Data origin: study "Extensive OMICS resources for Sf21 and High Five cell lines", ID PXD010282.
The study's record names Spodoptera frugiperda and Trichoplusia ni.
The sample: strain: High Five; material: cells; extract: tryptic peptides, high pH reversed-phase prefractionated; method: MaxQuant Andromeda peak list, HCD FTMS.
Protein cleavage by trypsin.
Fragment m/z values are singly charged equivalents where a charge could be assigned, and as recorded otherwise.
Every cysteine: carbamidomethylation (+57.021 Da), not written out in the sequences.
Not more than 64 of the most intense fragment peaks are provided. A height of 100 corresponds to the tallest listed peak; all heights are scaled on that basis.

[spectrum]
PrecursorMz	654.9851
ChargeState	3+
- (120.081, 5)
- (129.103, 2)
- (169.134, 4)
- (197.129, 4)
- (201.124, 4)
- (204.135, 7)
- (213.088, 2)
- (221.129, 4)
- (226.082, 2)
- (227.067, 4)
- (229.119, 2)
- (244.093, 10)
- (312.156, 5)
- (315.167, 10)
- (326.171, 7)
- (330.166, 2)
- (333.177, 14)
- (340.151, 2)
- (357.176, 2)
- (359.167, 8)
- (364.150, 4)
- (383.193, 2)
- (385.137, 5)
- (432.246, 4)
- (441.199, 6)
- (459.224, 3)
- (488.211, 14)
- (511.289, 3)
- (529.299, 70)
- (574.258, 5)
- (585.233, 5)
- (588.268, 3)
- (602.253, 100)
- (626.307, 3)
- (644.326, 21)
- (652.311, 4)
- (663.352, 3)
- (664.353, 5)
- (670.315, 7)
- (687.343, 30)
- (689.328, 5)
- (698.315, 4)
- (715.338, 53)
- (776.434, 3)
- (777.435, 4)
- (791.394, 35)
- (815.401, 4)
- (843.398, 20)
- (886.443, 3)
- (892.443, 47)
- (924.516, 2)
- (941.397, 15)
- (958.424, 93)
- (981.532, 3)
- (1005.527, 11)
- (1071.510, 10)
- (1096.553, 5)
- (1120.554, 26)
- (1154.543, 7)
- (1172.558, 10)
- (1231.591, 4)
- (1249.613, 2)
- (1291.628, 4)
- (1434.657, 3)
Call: RSDENIQDLTFDPVEGK (very strong, 99%)
Elemental formula: C83H131N23O32
Matched intensity: 91%
Bonds covered: 13 of 16
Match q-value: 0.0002
Observed mass: 1961.933 Da
Order not fixed by the main ion series: R1-D3, G16-K17
Fragment ions: imm. F = 120.081; y(1)-H2O = 129.103; int. PV-CO = 169.134; int. PV = 197.129; int. DL-CO = 201.124; y(2) = 204.135; int. DP = 213.088; int. EN-H2O = 226.082; int. DL = 229.119; int. EN = 244.093; int. DPV = 312.156; y(3)-H2O = 315.167; int. PVE = 326.171; int. DLT = 330.166; y(3) = 333.177; int. ENI = 357.176; b(3) = 359.167; int. TFD = 364.150; int. PVEG = 383.193; y(4) = 432.246; int. DPVE = 441.199; int. FDPV = 459.224; b(4) = 488.211; y(5)-H2O = 511.289; y(5) = 529.299; a(5) = 574.258; b(5)-NH3 = 585.233; b(5) = 602.253; y(6) = 644.326; a(6) = 687.343; b(6)-NH3 = 698.315; b(6) = 715.338; y(7) = 791.394; a(7) = 815.401; b(7) = 843.398; y(8) = 892.443; b(8)-NH3 = 941.397; b(8) = 958.424; y(9) = 1005.527; b(9) = 1071.510; y(10) = 1120.554; b(10)-H2O = 1154.543; b(10) = 1172.558; y(11)-NH3 = 1231.591; b(12) = 1434.657